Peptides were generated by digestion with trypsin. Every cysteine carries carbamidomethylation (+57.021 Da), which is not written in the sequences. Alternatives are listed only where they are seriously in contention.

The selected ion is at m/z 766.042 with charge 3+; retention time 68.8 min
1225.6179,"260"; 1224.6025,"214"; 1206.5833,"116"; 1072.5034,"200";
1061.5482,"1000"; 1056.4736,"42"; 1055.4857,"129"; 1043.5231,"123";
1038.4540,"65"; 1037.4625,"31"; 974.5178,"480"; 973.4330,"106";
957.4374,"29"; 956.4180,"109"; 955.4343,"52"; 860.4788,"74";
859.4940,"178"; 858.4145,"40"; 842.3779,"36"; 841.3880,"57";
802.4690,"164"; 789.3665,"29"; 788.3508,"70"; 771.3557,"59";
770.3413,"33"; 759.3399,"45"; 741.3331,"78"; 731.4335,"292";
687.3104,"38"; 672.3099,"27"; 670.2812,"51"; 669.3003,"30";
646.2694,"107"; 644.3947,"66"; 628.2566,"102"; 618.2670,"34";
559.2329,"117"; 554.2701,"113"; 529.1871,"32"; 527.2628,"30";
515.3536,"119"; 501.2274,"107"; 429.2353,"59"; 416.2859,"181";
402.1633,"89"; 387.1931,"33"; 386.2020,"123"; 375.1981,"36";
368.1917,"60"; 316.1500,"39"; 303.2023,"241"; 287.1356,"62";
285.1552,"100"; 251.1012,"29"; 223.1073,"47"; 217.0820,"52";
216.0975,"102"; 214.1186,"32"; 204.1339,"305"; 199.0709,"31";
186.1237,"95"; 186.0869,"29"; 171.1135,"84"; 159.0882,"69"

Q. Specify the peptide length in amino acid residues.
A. Length: 22 residues.

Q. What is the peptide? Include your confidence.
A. GLNTWDTANVYSN[Deamidated]GASEVIVGK
Match confidence: 0.98

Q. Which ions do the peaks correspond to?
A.
y2+	204.1339
y3+	303.2023
y4+	416.2859
y5+	515.3536
y6+	644.3947
y7+	731.4335
y8+	802.4690
y9+	859.4940
y10+	974.5178
y11+	1061.5482
y12+	1224.6025
b2+	171.1135
b3+	285.1552
b4+	386.2020
b6+	687.3104
b7+	788.3508
b9+	973.4330
b10+	1072.5034
y2-H2O+	186.1237
y11-H2O+	1043.5231
y12-H2O+	1206.5833
b4-H2O+	368.1917
b5-H2O+	554.2701
b6-H2O+	669.3003
b6-NH3+	670.2812
b7-H2O+	770.3413
b8-H2O+	841.3880
b8-NH3+	842.3779
b9-H2O+	955.4343
b9-NH3+	956.4180
b10-NH3+	1055.4857
internal-AN	186.0869
internal-DT-H2O	199.0709
internal-NV	214.1186
internal-NT	216.0975
internal-DT	217.0820
internal-YS-CO	223.1073
internal-YS	251.1012
internal-TAN	287.1356
internal-SEV	316.1500
internal-DTAN	402.1633
internal-SEVI	429.2353

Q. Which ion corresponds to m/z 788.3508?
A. Assignment for m/z 788.3508: b7+, i.e. the first 7 residues (GLNTWDT), charge 1+.